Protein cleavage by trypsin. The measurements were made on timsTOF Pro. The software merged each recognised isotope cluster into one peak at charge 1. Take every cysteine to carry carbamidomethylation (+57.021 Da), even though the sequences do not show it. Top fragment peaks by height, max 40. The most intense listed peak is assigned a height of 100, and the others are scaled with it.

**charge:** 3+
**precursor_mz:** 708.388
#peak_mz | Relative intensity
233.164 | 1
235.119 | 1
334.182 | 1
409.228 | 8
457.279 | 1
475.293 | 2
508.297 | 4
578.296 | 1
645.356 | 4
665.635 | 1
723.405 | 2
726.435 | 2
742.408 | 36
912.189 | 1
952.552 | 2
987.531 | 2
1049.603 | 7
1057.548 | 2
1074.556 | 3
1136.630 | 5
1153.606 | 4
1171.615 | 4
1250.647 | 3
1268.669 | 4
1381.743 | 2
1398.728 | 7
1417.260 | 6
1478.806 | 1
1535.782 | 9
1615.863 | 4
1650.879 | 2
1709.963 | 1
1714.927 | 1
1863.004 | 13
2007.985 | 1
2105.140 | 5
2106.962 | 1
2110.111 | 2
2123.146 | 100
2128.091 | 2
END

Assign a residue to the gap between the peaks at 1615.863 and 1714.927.
The interval measures 99.064 and matches valine (V), residue mass 99.068.

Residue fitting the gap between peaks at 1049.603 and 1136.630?
The residue matching the gap of 87.027 is serine (S), residue mass 87.032.

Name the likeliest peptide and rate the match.
FLTLLHFDSPPIPHVPHR [firm]

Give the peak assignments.
a2 233.164, internal-PH 235.119, y3 409.228, b4-H2O 457.279, b4 475.293, y4 508.297, y5 645.356, y6 742.408, y8 952.552, b8 987.531, y9 1049.603, b9 1074.556, y10 1136.630, b10-H2O 1153.606, b10 1171.615, b11-H2O 1250.647, b11 1268.669, b12 1381.743, y12 1398.728, b13 1478.806, y13 1535.782, b14 1615.863, b15 1714.927, y16 1863.004, prec 2123.146